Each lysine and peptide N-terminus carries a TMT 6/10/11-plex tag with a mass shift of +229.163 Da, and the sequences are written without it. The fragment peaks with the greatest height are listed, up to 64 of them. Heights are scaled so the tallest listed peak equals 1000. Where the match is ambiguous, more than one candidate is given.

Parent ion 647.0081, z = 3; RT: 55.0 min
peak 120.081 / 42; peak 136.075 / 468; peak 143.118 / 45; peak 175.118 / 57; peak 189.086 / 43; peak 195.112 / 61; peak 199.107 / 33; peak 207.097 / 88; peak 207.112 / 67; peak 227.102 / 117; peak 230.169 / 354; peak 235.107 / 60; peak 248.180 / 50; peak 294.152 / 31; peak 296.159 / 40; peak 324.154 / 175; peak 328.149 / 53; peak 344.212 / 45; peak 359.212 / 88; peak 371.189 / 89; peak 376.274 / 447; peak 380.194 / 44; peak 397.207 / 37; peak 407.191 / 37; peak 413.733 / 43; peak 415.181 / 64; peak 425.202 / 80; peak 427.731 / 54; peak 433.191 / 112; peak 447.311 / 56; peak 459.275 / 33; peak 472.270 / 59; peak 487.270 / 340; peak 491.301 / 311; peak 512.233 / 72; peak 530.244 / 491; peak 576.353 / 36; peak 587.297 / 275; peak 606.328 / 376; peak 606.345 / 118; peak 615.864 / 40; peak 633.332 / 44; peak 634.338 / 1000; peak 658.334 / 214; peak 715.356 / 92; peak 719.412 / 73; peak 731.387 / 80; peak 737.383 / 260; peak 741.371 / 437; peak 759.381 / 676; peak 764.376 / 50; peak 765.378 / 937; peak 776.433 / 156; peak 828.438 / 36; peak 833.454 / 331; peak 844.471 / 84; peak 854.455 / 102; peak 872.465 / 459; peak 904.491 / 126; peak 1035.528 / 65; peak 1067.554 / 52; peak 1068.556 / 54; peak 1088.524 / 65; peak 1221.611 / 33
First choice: NQDATIYAGGLDDK
Probability correct: 99%
Other possibilities: n/a
PTMs: only the fixed ones
Formula: C78[13C]8H137N19[15N]2O29
Theoretical neutral mass: 1938.0100 Da
Mass error: -3.9 ppm
From protein: Splicing factor 3B subunit 4 (Spx, Q24534)
Taxon: Drosophila melanogaster
Precursor neutral mass: 1938.002 Da
Fragment ions: 759.381 = b5, 136.075 = imm(Y), 872.465 = b6, 376.274 = y1, 741.371 = b5-H2O, 606.328 = y3, 230.169 = cleaved tag, 833.454 = y6, 491.301 = y2, 587.297 = b3, 658.334 = b4, 776.433 = y5, 904.491 = y7, 854.455 = b6-H2O, 844.471 = a6, 731.387 = a5, 719.412 = y4, 207.112 = int. YA-CO, 1035.528 = b7, 235.107 = int. YA, 472.270 = b2, 1068.556 = y8 13C, 1067.554 = y8, 344.212 = b1

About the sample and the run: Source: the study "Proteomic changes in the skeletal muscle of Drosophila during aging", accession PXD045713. Source organism: Drosophila melanogaster. The study asks how the skeletal muscle proteome of Drosophila changes with age, as part of work on the ubiquitin-conjugating enzyme UBE2D/eff in proteostasis. Thoraces from young (1-week) and old (8-week) male w1118 flies (5 biological replicates each) were TMT-labelled, pooled and fractionated, so every run holds all samples. Sample conditions: run type: fraction series; strain: w1118; material: thorax (skeletal muscle), male; mixed conditions: age 1 week and 8 weeks; fraction: 5. For digestion, trypsin was used. Mass spectrometer Orbitrap Fusion, fragmentation HCD.